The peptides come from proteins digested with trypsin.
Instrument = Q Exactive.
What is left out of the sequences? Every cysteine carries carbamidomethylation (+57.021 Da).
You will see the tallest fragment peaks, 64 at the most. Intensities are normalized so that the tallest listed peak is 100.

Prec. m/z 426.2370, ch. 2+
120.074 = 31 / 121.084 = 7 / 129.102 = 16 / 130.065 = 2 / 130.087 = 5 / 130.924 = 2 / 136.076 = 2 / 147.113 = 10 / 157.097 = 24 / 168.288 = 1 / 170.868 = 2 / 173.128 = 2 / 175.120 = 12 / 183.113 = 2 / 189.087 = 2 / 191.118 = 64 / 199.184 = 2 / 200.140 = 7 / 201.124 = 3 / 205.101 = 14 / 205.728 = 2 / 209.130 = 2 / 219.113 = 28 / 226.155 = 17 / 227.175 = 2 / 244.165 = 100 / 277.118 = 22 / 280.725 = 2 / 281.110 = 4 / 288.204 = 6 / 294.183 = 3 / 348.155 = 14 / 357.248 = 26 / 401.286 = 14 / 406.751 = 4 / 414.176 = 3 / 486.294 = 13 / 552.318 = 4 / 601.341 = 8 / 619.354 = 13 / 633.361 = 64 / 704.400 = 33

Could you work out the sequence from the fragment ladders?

Precursor: m/z 426.2370; charge: 2+; neutral mass: 850.459 Da.

From a start of water plus a proton (19.018), the y ions read from the C-terminal end:
y1 147.113: +128.095 = K
y2 244.165: +97.052 = P
y3 357.248: +113.083 = L/I
y4 486.294: +129.046 = E
y5 633.361: +147.067 = F
y6 704.400: +71.039 = A
From the end of the y ladder to the whole peptide (MH+): 147.07 = F

Peptide match FAFELPK; calc. mass 850.459 Da. Telling L from I takes more than these masses.

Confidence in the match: 0.99
Peak assignments:
ion	m/z
y1	147.113
y2	244.165
y3	357.248
y4	486.294
y5	633.361
y6	704.400
b2	219.113
y1-H2O	129.102
y1-NH3	130.087
y2-H2O	226.155
a2	191.118
int. FE	277.118
int. AFE	348.155